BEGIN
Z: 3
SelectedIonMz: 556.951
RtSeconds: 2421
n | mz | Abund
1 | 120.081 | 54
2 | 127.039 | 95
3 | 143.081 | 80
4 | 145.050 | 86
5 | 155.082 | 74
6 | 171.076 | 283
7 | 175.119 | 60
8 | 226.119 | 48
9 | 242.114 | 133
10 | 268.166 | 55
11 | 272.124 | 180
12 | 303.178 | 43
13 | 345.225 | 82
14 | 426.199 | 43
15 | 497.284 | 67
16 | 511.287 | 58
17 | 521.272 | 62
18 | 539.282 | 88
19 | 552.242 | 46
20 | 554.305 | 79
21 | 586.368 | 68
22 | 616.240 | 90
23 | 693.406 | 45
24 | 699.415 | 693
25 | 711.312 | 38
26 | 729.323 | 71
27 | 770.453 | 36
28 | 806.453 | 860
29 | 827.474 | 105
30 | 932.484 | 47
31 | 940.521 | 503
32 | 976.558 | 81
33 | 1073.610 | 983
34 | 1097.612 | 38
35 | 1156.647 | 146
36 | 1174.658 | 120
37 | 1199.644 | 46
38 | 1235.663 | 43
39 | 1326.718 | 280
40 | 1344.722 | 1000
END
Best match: GEM(ox)GPAGIP(ox)GAP(ox)GLLGAR
Reliability: outside chance
Competing matches: GEMGP(ox)AGIP(ox)GAP(ox)GLLGAR (outside chance)
Measured neutral mass: 1667.831 Da
Peak identities for the leading candidate: [(175.119, "y1"), (303.178, "y3"), (586.368, "y6"), (699.415, "y7"), (770.453, "y8"), (827.474, "y9"), (940.521, "y10"), (616.240, "b7"), (729.323, "b8"), (552.242, "b7-64"), (711.312, "b8-18"), (226.119, "int GPA"), (242.114, "int P(ox)GA")]

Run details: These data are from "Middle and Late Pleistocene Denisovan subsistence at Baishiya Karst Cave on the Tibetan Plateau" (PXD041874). Palaeoproteomic (ZooMS and shotgun LC-MS/MS) study of the Pleistocene faunal assemblage from a cave on the Tibetan Plateau, used to identify animal taxa and a hominin rib and to study Denisovan subsistence. Modern reference bones of mammal species living in or around the Tibetan Plateau were analysed by LC-MS/MS to build a collagen peptide reference database for taxonomic identification. Sample details: material: bone; setting: modern reference specimen. Enzymatic digestion was performed using trypsin. Acquisition instrument: Orbitrap Exploris 480.